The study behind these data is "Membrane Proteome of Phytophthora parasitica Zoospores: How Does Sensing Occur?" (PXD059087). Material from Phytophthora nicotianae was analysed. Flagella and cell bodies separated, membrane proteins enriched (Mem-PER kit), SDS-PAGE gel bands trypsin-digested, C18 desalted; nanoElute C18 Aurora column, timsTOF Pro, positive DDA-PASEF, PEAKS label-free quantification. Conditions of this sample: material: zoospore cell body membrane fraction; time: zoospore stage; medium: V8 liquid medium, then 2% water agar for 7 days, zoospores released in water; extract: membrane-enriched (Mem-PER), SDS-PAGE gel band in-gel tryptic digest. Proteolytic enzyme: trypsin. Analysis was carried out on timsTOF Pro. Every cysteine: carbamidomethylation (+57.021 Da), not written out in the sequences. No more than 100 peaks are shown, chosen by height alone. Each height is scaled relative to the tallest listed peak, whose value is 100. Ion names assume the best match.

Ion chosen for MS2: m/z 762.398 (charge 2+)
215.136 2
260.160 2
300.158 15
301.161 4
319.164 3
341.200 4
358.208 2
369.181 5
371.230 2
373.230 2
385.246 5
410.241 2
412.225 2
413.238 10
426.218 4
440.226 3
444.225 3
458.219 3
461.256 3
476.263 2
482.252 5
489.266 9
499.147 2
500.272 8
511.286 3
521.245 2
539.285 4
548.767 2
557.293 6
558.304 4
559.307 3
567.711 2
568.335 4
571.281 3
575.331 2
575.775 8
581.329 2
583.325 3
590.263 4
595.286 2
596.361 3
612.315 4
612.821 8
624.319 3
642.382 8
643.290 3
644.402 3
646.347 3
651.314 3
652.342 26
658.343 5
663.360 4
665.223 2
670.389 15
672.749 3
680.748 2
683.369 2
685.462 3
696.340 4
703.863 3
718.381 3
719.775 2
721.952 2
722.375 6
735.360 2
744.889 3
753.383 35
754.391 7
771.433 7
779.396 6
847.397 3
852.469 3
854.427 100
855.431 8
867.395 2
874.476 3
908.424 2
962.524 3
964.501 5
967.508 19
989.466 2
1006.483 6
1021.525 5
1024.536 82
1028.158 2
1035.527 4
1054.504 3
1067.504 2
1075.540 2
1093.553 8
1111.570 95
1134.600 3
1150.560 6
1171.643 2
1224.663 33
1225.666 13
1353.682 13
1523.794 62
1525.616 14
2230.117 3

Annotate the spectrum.
300.16 [b3], 301.16 [b3 iso1], 319.16 [y3], 371.23 [int LSGI], 385.25 [a4], 413.24 [b4], 482.25 [b5-H2O], 489.27 [y5], 500.27 [b5], 539.29 [b6-H2O], 557.29 [b6], 612.82 [y12^2+], 642.38 [a7], 652.34 [y6], 670.39 [b7], 703.86 [y14-H2O^2+], 735.36 [y7-H2O], 753.38 [y7], 754.39 [y7 iso1], 771.43 [b8], 854.43 [y8], 855.43 [y8 iso1], 967.51 [y9], 1024.54 [y10], 1035.53 [b10], 1093.55 [y11-H2O], 1111.57 [y11], 1134.60 [b11], 1224.66 [y12], 1225.67 [y12 iso1], 1353.68 [y13], 1523.79 [precursor]

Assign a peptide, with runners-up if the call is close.
VAELSGITTYVADGK 0.99

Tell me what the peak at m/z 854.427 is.
m/z 854.427, ion y8, the last 8 residues (TTYVADGK), charge 1+.

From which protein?
Uncharacterized protein (AM587_10004340, A0A0W8CW84), residues 2713 to 2727 (not unique: other genes encoding it, 1).

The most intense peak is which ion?
m/z 854.427 is assigned as y8, that is, the last 8 residues (TTYVADGK), charge 1+.